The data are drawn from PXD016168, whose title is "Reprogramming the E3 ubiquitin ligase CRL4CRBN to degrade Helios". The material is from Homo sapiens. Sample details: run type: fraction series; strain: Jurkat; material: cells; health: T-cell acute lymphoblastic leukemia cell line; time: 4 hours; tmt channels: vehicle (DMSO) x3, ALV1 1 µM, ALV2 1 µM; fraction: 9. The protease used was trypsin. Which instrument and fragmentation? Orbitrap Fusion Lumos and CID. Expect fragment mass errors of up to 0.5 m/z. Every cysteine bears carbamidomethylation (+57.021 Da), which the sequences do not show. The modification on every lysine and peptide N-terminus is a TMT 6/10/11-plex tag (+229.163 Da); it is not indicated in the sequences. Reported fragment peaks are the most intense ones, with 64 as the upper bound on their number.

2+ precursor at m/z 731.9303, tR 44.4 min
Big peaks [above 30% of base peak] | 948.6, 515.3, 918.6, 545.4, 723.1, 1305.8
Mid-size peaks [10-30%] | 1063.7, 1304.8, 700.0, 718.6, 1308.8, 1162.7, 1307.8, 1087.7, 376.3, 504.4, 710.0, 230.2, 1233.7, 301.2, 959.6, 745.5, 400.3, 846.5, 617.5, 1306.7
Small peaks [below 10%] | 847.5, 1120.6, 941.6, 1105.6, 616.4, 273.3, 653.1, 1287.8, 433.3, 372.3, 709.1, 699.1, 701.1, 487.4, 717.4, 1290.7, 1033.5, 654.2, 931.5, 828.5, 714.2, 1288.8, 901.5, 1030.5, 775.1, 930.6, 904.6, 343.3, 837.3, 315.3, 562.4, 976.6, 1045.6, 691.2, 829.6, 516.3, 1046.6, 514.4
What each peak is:
273.3,a1+
301.2,b1+
372.3,a2+
376.3,y1+
400.3,b2+
504.4,y2+
515.3,b3+
516.3,b3+ isotope
616.4,b4+
617.5,y3+
717.4,a5+
718.6,y4+
723.1,precursor-H2O++
745.5,b5+
828.5,b6-H2O+
846.5,b6+
847.5,y5+
930.6,y6-H2O+
941.6,b7-H2O+
948.6,y6+
959.6,b7+
1045.6,y7-H2O+
1063.7,y7+
1087.7,b8+
1162.7,y8+
Peptide matches:
  AVDTETLQK (confidence 0.99)
Chemical formula: C58[13C]8H113N13[15N]2O21 | Matched intensity: 57% | Cleavages seen: 8 of 8 | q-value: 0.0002 | Protein match: Probable ATP-dependent RNA helicase DDX60 (DDX60, Q8IY21) | Position in protein: 1231-1239 | Taxon: Homo sapiens | Observed mass: 1461.846 Da | Residues whose order the peaks leave open: none